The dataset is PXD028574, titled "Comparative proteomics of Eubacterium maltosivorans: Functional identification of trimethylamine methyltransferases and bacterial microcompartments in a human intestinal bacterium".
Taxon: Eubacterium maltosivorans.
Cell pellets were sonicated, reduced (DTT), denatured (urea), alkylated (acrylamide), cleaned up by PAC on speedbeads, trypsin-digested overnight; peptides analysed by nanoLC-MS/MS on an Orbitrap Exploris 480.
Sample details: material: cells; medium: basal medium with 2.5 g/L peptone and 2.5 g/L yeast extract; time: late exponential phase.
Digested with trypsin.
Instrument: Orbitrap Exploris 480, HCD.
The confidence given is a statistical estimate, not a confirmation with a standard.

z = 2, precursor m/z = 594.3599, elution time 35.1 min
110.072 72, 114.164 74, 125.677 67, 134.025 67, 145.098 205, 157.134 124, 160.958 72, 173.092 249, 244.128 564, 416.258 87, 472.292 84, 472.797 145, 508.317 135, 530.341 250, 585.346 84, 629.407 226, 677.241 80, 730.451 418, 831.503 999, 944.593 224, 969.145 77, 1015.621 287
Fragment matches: a2 at 145.098; b2 at 173.092; b3 at 244.128; y7 2+ at 416.258; y8 2+ at 472.797; y9 2+ at 508.317; y4 at 530.341; prec-H2O 2+ at 585.346; y5 at 629.407; y6 at 730.451; y7 at 831.503; y8 at 944.593; y9 at 1015.621
Top hit: TAAITTVLNKR - confident, 99%
Precursor error: +1.6 ppm
Intensity explained: 84%
Cleavages seen: 6 of 10
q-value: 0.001
Protein: Elongation factor Tu (tuf, A0A2A5TGZ6)
Protein's organism: Eubacterium maltosivorans
Order taken from the database: T1-A2, L8-R11